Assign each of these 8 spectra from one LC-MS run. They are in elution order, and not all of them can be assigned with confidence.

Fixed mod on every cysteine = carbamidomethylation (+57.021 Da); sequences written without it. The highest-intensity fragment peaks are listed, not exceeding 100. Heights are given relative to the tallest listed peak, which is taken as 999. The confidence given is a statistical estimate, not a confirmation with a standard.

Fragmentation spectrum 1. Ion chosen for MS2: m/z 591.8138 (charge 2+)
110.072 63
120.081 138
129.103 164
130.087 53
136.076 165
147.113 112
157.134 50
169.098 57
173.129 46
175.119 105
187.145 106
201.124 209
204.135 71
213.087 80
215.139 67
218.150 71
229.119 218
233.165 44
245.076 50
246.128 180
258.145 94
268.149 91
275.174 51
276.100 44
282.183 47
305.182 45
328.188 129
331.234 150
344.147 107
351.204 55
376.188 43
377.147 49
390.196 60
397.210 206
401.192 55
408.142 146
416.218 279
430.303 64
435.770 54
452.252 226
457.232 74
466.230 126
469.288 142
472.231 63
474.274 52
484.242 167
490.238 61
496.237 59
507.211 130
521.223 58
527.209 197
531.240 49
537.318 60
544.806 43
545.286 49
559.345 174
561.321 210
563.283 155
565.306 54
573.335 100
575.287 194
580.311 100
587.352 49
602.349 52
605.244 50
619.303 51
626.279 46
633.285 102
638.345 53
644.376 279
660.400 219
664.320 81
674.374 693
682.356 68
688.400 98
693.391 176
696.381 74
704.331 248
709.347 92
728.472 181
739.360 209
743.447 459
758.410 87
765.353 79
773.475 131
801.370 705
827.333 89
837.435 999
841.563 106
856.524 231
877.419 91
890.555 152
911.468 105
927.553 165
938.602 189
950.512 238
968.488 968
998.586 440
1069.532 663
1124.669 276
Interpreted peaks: 147.113 -> y1, 204.135 -> y2, 305.182 -> y3, 452.252 -> y4, 580.311 -> y5, 693.391 -> y6, 911.468 -> y7, 968.488 -> y8, 1069.532 -> y9, 215.139 -> b2, 129.103 -> y1-H2O, 130.087 -> y1-NH3, 563.283 -> y5-NH3, 187.145 -> a2, 120.081 -> immonium F
Proposed sequence: LTGW(diox)LQFTGK, very likely, 90%
Chemical formula: C55H83N13O16 | Protein match: TPR domain-containing protein (BN1205_015880, B9Q5A1) | Taxon: Toxoplasma gondii

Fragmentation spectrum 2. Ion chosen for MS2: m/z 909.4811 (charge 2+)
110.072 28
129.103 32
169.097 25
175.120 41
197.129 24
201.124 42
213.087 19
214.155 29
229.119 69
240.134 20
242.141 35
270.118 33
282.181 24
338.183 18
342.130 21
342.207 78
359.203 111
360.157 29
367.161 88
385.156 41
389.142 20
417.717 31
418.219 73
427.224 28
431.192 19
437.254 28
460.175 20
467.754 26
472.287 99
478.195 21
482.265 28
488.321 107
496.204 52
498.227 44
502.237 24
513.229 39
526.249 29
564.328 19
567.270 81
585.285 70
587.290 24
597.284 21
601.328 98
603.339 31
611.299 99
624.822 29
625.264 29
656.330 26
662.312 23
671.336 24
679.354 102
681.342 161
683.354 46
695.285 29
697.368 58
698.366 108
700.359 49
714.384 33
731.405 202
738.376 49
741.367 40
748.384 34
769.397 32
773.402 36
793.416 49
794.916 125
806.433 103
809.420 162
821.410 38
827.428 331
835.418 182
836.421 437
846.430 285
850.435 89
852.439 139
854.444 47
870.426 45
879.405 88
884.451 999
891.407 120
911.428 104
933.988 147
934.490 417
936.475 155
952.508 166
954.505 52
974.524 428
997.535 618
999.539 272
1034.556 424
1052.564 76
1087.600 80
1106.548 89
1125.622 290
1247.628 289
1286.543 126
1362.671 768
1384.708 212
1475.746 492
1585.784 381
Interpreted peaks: 175.120 -> y1, 488.321 -> y4, 603.339 -> y5, 731.405 -> y6, 846.430 -> y7, 974.524 -> y8, 1087.600 -> y9, 1247.628 -> y10, 1362.671 -> y11, 1475.746 -> y12, 738.376 -> y12++, 794.916 -> y13++, 229.119 -> b2, 342.207 -> b3, 714.384 -> y6-NH3, 954.505 -> b8-NH3, 201.124 -> a2
Proposed sequence: DILLDCLKDQDLSLR isolated at M+1, near certain, 98%
Chemical formula: C77H133N21O27S | Protein match: AP-1 complex subunit gamma (BN1205_098730, B6K954) | Taxon: Toxoplasma gondii

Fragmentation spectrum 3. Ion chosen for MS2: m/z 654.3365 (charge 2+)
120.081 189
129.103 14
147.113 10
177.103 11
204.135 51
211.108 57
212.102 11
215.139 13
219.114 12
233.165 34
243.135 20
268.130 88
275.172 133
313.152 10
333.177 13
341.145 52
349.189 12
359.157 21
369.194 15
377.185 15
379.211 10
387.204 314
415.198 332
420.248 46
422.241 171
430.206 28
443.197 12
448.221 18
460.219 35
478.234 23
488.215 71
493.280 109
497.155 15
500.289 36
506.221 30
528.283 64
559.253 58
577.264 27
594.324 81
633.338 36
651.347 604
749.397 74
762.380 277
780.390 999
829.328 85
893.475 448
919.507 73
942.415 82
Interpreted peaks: 147.113 -> y1, 204.135 -> y2, 275.172 -> y3, 422.241 -> y4, 493.280 -> y5, 594.324 -> y6, 651.347 -> y7, 780.390 -> y8, 893.475 -> y9, 211.108 -> b2, 268.130 -> b3, 415.198 -> b4, 528.283 -> b5, 129.103 -> y1-H2O, 633.338 -> y7-H2O, 762.380 -> y8-H2O, 387.204 -> a4, 500.289 -> a5, 215.139 -> int IE-CO, 219.114 -> int AF, 243.135 -> int IE, 359.157 -> int EGTA, 377.185 -> int GTAF, 120.081 -> immonium F
Proposed sequence: LN(-nh3)GFIEGTAFAGK, likely, 75%; alternatively something unlisted, long shot, 25%

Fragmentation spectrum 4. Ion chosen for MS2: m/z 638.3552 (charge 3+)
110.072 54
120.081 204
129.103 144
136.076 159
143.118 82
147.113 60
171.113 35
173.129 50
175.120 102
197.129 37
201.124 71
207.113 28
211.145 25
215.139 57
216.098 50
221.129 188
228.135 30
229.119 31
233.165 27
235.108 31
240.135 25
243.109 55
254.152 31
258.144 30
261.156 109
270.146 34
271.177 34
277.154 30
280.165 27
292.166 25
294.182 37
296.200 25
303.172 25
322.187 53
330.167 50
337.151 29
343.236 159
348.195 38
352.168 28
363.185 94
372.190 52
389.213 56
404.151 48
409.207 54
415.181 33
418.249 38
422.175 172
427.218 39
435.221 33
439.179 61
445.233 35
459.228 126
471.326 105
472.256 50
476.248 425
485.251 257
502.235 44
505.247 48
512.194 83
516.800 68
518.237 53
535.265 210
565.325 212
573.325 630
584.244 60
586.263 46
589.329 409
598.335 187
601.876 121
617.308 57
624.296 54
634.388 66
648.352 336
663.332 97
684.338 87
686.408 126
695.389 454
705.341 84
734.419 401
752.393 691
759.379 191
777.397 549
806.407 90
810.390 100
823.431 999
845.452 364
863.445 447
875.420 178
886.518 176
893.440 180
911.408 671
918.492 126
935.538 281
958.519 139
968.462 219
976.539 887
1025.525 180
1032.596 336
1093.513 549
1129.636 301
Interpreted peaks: 147.113 -> y1, 261.156 -> y2, 389.213 -> y3, 476.248 -> y4, 589.329 -> y5, 752.393 -> y6, 823.431 -> y7, 663.332 -> b5, 863.445 -> b7, 976.539 -> b8, 129.103 -> y1-H2O, 372.190 -> y3-NH3, 459.228 -> y4-NH3, 806.407 -> y7-NH3, 918.492 -> y8-H2O, 759.379 -> b6-NH3, 845.452 -> b7-H2O, 958.519 -> b8-H2O, 343.236 -> a3, 435.221 -> int AYIS, 136.076 -> immonium Y
Proposed sequence: LKEEYISLIAYISQNK isolated at M+1, near certain, 99%
Chemical formula: C88H142N20O27 | Protein match: Ubiquitin-fold modifier-conjugating enzyme 1 (BN1205_034380, B9PSI8) | Taxon: Toxoplasma gondii

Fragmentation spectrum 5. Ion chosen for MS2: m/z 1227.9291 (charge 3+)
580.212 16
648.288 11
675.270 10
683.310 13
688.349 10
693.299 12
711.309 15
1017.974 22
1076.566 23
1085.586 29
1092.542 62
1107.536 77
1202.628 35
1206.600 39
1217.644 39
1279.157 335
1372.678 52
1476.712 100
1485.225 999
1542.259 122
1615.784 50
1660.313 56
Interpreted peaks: 688.349 -> y6, 1107.536 -> y10, 1206.600 -> y11, 1279.157 -> y22++, 1485.225 -> y26++, 711.309 -> b6, 1476.712 -> y26-NH3++, 580.212 -> b5-H2O, 693.299 -> b6-H2O, 683.310 -> a6
Proposed sequence: M(ox)DTSFLPEADYPERPYAILFTVGTNFTGFHAR isolated at M+2, toss-up, 60%; alternatively something unlisted, toss-up, 40%

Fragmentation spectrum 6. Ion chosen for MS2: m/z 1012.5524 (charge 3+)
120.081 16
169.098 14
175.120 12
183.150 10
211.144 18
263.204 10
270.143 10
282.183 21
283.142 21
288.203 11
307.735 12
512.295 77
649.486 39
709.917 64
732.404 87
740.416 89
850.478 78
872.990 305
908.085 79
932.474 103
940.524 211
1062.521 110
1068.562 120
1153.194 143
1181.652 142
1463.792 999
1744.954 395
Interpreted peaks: 175.120 -> y1, 512.295 -> y4, 740.416 -> y6, 940.524 -> y8, 1068.562 -> y9, 1181.652 -> y10, 1463.792 -> y13, 732.404 -> y13++, 1744.954 -> y16, 872.990 -> y16++, 1062.521 -> b11-NH3, 169.098 -> int PA, 183.150 -> int PI-CO, 211.144 -> int PI, 282.183 -> int IPA, 283.142 -> int PNA, 120.081 -> immonium F
Proposed sequence: AVSAFSQLSTSPIPALPNALQSIIDLHSR isolated at M+2, likely, 75%; alternatively AVSAFSQ(deam)LSTSPIPALPNALQSIIDLHSR isolated at M+1, long shot, 15%
A deamidated peptide is hard to tell from a heavier isotope of the unmodified one.
Protein match: Putative transmembrane protein (BN1205_081530, B9QEW3) | Taxon: Toxoplasma gondii

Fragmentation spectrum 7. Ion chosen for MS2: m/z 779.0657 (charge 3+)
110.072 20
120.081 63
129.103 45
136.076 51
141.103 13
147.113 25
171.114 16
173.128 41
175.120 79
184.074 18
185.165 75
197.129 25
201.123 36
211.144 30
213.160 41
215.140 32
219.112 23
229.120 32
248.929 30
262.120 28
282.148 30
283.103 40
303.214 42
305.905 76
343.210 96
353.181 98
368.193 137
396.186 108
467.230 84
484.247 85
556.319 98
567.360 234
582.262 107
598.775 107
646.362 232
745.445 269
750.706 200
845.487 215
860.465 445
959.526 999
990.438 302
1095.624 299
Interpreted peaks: 175.120 -> y1, 343.210 -> y3, 646.362 -> y5, 745.445 -> y6, 860.465 -> y7, 959.526 -> y8, 213.160 -> b2, 990.438 -> b9, 185.165 -> a2, 171.114 -> int AV, 173.128 -> int SI-CO, 201.123 -> int SI, 211.144 -> int LP, 120.081 -> immonium F
Proposed sequence: LVDAEFEDAVSSIVDVW(kyn)LPAR, toss-up, 40%; alternatively something unlisted, toss-up, 60%

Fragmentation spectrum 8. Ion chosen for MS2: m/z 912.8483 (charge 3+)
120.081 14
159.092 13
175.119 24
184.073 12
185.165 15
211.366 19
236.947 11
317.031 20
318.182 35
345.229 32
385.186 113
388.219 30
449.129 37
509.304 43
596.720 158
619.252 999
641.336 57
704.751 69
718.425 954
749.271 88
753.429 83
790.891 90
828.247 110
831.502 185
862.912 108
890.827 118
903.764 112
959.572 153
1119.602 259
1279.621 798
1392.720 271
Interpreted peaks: 175.119 -> y1, 345.229 -> y3, 718.425 -> y6, 831.502 -> y7, 959.572 -> y8, 1119.602 -> y9, 1279.621 -> y10, 1392.720 -> y11, 185.165 -> a2, 318.182 -> int AVF, 449.129 -> int CCQ, 120.081 -> immonium F, 159.092 -> immonium W
Proposed sequence: VLWTLVSLAVFLICCQIPLYGIR isolated at M+2, very likely, 90%
Chemical formula: C130H208N30O30S2 | Protein match: Protein transport protein Sec61 alpha subunit isoform 1, putative (BN1205_017200, B9PHN7) | Taxon: Toxoplasma gondii

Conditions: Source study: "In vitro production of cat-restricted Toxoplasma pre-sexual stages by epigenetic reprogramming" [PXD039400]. Organisms in this study: Homo sapiens and Toxoplasma gondii RH. The study tests whether the transcription factors AP2XII-1 and AP2XI-2 repress merozoite genes in Toxoplasma tachyzoites. Human fibroblasts were infected with an RH strain in which both factors carry auxin-inducible degrons. The cells were treated with indole-3-acetic acid for 24, 32 or 48 h or mock-treated, and whole-proteome changes were measured in three biological replicates per condition. Sample details: strain: RH AP2XII-1 mAID / AP2XI-2 mAID; material: infected human foreskin fibroblast cells; genotype: AP2XII-1 and AP2XI-2 conditional double knockdown (auxin-inducible degron); treatment: indole-3-acetic acid (AP2 depletion); time: 48 h; medium: DMEM with 10% fetal bovine serum. Protease: trypsin. Instrument for these spectra: Q Exactive HF.